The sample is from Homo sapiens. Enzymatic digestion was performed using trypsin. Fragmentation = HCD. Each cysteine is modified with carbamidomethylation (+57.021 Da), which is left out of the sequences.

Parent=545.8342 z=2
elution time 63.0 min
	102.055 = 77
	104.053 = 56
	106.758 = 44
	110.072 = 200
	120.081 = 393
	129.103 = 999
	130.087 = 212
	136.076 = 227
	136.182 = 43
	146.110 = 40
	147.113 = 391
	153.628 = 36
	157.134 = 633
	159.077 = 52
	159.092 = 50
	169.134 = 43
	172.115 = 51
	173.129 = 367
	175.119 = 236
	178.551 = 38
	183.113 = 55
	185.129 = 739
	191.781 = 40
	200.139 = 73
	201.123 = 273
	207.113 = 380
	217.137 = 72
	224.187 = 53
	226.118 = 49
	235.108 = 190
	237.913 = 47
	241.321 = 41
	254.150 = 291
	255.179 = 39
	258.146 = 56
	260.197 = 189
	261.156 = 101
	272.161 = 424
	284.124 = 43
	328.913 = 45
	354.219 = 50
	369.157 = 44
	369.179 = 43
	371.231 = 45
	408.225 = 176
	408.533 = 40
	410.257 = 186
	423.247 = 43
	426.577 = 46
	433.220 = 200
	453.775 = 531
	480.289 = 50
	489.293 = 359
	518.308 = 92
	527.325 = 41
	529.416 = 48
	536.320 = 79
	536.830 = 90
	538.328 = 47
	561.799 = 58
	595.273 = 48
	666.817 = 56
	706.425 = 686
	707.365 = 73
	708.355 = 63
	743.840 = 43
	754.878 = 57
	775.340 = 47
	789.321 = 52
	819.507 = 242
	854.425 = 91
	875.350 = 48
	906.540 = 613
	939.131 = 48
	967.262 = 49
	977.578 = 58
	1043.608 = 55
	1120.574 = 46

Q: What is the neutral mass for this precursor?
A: Mass (neutral) 1089.654 Da, computed as (m/z − 1.00728) × 2.

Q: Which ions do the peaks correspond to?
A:
y1: 147.113
y2: 261.156
y3: 408.225
y4: 536.320
y6: 706.425
y7: 819.507
y7^2: 410.257
y8: 906.540
y8^2: 453.775
y9: 977.578
y9^2: 489.293
b2: 185.129
b3: 272.161
y1-18: 129.103
y1-17: 130.087
y4-18: 518.308
y9-18^2: 480.289
b3-18: 254.150
a2: 157.134
prec-18^2: 536.830
AS internal: 159.077
SL-28 internal: 173.129
SL-18 internal: 183.113
SL internal: 201.123
SLG internal: 258.146
SLGL internal: 371.231
imm F: 120.081

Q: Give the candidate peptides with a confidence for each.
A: LASLGLKFNK - 99%

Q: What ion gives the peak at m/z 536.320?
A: That peak, m/z 536.320, is y4: the last 4 residues (KFNK), charge 1+.

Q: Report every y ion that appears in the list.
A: y1, y2, y3, y4, y6, y7, y8 and y9.